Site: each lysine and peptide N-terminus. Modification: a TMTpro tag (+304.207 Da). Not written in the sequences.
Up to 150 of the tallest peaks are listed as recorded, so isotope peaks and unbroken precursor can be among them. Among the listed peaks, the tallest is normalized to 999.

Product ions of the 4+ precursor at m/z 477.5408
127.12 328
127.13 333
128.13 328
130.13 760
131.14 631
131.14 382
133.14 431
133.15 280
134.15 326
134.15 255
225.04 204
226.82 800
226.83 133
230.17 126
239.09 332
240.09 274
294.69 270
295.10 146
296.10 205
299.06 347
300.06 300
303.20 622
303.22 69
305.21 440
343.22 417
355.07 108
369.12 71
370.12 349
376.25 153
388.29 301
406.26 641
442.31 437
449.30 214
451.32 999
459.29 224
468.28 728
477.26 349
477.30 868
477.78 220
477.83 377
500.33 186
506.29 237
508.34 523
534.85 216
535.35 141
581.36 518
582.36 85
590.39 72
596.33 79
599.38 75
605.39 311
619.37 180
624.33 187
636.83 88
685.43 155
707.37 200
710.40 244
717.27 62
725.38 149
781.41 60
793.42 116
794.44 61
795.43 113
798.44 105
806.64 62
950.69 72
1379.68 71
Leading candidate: YLEENAKK (near certain)
PTMs: only the fixed ones
Chemical formula: C68[13C]21H146N14[15N]6O24
Precursor mass error: -0.2 ppm
Intensity explained: 41%
Cleavages seen: 6 of 7
Observed mass: 1906.134 Da
Residues whose order the peaks leave open: N5-A6
Fragment annotation: {"127.12": "tag reporter", "127.13": "tag reporter", "128.13": "tag reporter", "130.13": "tag reporter", "131.14": "tag reporter", "131.14": "tag reporter", "133.14": "tag reporter", "133.15": "tag reporter", "134.15": "tag reporter", "134.15": "tag reporter", "305.21": "whole tag", "442.31": "y2++", "451.32": "y1", "468.28": "b1", "534.85": "y4++", "535.35": "y4++ isotope", "581.36": "b2", "582.36": "b2 isotope", "599.38": "y5++", "710.40": "b3"}

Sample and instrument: The proteins had been digested by trypsin. The instrument was Orbitrap Fusion Lumos.